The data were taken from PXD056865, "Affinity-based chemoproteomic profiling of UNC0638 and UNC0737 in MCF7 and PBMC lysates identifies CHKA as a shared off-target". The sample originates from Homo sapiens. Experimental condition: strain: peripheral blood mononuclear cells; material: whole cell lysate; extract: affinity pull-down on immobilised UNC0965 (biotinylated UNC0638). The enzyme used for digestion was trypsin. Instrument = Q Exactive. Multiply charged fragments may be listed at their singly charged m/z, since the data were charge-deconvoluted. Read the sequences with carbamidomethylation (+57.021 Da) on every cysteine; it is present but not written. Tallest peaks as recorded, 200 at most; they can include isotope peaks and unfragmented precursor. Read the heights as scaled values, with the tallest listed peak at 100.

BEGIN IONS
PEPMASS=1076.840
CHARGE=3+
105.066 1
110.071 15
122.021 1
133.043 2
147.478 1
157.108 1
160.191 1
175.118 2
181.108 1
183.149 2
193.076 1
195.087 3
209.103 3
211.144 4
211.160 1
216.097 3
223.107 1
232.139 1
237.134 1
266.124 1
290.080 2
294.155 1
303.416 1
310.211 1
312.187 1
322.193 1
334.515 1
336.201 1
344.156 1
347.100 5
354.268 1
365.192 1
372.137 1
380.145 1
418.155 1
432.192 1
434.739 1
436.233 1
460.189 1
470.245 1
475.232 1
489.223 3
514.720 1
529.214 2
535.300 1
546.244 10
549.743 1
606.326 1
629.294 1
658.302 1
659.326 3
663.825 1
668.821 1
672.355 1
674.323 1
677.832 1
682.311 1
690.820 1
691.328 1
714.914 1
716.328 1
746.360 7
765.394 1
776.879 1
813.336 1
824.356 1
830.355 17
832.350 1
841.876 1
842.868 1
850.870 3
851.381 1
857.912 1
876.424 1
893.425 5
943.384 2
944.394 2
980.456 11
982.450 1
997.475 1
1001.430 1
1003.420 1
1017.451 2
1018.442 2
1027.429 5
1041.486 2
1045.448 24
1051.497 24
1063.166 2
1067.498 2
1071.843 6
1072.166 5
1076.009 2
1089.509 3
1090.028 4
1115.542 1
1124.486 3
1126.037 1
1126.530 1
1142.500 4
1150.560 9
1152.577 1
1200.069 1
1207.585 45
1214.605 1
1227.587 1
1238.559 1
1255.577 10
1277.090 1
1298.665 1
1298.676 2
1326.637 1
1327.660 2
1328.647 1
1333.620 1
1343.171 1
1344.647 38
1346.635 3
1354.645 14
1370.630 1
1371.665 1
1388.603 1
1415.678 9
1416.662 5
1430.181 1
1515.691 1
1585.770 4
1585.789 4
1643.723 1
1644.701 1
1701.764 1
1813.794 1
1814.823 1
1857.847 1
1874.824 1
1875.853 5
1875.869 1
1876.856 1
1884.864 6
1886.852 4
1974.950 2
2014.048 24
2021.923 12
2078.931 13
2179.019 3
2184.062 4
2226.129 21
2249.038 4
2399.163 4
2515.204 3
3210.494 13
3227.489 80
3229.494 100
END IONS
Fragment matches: y1 at 175.118, y2 at 232.139, y4 at 489.223, y5 at 546.244, y6 at 659.326, y7 at 746.360, y8 at 893.425, y9 at 980.456, y10 at 1051.497, y11 at 1150.560, y12 at 1207.585, y13 at 1344.647, y14 at 1415.678, y16 at 1585.789, y17++ at 857.912, y21 at 2184.062, y24 at 2399.163, y24++ at 1200.069, b6 at 658.302, b8 at 830.355, b11 at 1045.448, b12 at 1142.500, b13 at 1255.577, b14 at 1354.645, b14++ at 677.832, b16 at 1643.723, b17++ at 850.870, b19 at 1884.864, b20 at 2021.923, b21 at 2078.931, b22++ at 1089.509, b23 at 2249.038, b28++ at 1370.630, y1-H2O at 157.108, y5-NH3 at 529.214, y13-H2O at 1326.637, y13-H2O++ at 663.825, y18-NH3 at 1857.847, b8-NH3 at 813.336, b11-H2O at 1027.429, b11-NH3++ at 514.720, b12-H2O at 1124.486, b13-NH3 at 1238.559, b14-H2O++ at 668.821, b17-H2O++ at 841.876, b26-NH3++ at 1277.090, b27-NH3++ at 1333.620, a11 at 1017.451, a13 at 1227.587, internal AH-CO at 181.108, internal PL-CO at 183.149, internal HG at 195.087, internal AH at 209.103, internal PL at 211.144, internal GGT at 216.097, internal AHG at 266.124, internal CE at 290.080, internal HGV at 294.155, internal PLV at 310.211, internal CEG at 347.100, internal AHGV at 365.192, internal PLVC at 470.245, immonium H at 110.071, immonium C(cam) at 133.043
Suggested sequence: RGGICNGDGGTPLVCEGLAHGVASFSLGPCGR [99%]
Monoisotopic mass: 3227.5023 Da
Share of listed intensity explained: 51%
Source protein: Azurocidin (AZU1, P20160)
Taxon: Homo sapiens
Residues whose order the peaks leave open: R1-N6, G7-D8, G9-T11, P29-C30